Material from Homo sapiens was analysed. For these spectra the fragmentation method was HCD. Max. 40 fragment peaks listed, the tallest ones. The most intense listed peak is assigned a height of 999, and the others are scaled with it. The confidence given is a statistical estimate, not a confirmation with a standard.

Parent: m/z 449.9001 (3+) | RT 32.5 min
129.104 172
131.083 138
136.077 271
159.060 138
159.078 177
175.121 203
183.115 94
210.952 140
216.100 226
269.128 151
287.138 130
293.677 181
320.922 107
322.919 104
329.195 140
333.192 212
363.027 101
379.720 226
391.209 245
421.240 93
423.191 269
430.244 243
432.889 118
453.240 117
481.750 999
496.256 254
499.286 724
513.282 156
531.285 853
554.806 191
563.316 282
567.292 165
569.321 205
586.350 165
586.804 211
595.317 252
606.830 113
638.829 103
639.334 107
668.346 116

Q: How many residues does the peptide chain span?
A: It has 13 residues.

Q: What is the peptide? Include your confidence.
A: ASQVGM(ox)TAPGTRR, probability 0.99

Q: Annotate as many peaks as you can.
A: 131.083 = a2+, 159.078 = b2+, 175.121 = y1+, 216.100 = internal SQ, 269.128 = b3-H2O+, 287.138 = b3+, 293.677 = y5++, 329.195 = y6++, 379.720 = y7++, 421.240 = y8-CH4SO++, 453.240 = y8++, 481.750 = y9++, 499.286 = y10-CH4SO++, 531.285 = y10++, 563.316 = y11-CH4SO++, 569.321 = y5-NH3+, 586.350 = y5+, 586.804 = y11-NH3++, 595.317 = y11++, 606.830 = y12-CH4SO++, 638.829 = y12++, 639.334 = y12++ iso1

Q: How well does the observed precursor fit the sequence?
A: Computed m/z 449.8981, giving +4.4 ppm error.

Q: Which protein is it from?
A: Calponin-2 (CNN2, Q99439), residues 216 to 228.

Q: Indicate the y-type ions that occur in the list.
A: y1, y5, y6, y7, y8, y9, y10, y11 and y12.

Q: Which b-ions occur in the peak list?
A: b2 and b3.